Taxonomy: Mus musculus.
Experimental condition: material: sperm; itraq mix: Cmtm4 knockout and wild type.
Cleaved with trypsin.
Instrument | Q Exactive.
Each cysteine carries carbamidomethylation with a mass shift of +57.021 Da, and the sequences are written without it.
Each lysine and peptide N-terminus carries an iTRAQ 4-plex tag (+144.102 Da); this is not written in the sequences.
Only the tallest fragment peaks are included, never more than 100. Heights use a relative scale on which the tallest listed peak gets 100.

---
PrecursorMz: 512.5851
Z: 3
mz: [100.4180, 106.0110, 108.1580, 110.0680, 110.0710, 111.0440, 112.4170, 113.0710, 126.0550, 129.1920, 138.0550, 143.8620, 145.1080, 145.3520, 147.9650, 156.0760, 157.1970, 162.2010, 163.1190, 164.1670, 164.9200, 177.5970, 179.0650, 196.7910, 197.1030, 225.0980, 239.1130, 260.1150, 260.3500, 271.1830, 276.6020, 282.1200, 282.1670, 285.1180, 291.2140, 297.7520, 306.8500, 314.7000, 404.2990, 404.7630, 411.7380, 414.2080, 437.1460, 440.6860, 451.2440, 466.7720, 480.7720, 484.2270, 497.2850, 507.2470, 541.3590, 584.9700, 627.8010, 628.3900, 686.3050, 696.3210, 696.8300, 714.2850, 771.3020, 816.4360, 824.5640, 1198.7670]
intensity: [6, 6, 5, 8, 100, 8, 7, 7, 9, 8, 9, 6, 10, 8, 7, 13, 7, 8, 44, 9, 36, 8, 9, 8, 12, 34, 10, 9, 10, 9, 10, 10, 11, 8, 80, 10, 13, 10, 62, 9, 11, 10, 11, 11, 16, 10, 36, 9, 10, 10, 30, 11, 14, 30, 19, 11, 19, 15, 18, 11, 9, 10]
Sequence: HSDDN[Deamidated]GHSHLK
P(correct): 98%
Could also be: none found
Elemental formula: C58[13C]6H98N20[15N]2O22; Calculated mass: 1534.7368 Da; Precursor error: -2.2 ppm; Share of listed intensity explained: 47%; Source protein: Glycoprotein-N-acetylgalactosamine 3-beta-galactosyltransferase 1 (C1galt1, Q9JJ06); Residues: 50-60; Taxon: Mus musculus; Precursor neutral mass: 1534.733 Da
Ions assigned: 291.2140 y1; 404.2990 y2; 541.3590 y3; 271.1830 y3(2+); 628.3900 y4; 314.7000 y4(2+); 411.7380 y6(2+); 627.8010 y10(2+); 282.1670 b1; 484.2270 b3; 714.2850 b5; 771.3020 b6; 197.1030 HS-CO internal; 225.0980 HS internal; 282.1200 GHS internal; 110.0710 Imm-H; 145.1080 tag ion